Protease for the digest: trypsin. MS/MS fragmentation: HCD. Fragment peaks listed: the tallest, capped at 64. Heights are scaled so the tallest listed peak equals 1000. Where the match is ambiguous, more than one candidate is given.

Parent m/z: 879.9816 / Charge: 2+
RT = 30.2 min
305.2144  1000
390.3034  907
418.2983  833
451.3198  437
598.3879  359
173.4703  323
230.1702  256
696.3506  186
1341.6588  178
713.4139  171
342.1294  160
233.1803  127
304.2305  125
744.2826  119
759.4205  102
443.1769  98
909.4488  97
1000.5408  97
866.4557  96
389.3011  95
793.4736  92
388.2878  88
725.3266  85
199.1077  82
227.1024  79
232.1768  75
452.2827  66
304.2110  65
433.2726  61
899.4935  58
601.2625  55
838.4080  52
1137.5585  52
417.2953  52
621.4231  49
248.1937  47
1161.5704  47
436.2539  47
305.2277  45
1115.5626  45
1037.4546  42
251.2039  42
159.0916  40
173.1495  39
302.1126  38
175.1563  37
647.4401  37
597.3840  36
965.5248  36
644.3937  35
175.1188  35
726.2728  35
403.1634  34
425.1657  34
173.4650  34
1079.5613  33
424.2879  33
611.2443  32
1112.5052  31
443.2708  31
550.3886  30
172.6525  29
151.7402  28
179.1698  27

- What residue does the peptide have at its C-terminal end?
  Lysine, K.

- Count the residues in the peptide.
  9 residues.

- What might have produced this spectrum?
  (itraq8)-IPEDTWDFK(itraq8)
Estimated confidence: confident, 99%
Other possibilities: none in contention

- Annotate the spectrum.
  [(159.0916, "immonium W"), (199.1077, "internal-PE-CO"), (227.1024, "internal-PE"), (302.1126, "internal-WD"), (305.2144, "intact tag"), (342.1294, "internal-PED"), (390.3034, "a1"), (403.1634, "internal-DTW"), (418.2983, "b1"), (443.1769, "internal-PEDT"), (451.3198, "y1"), (598.3879, "y2"), (644.3937, "b3"), (713.4139, "y3"), (744.2826, "internal-PEDTWD"), (759.4205, "b4"), (899.4935, "y4"), (1000.5408, "y5"), (1115.5626, "y6"), (1161.5704, "b7"), (1341.6588, "y8")]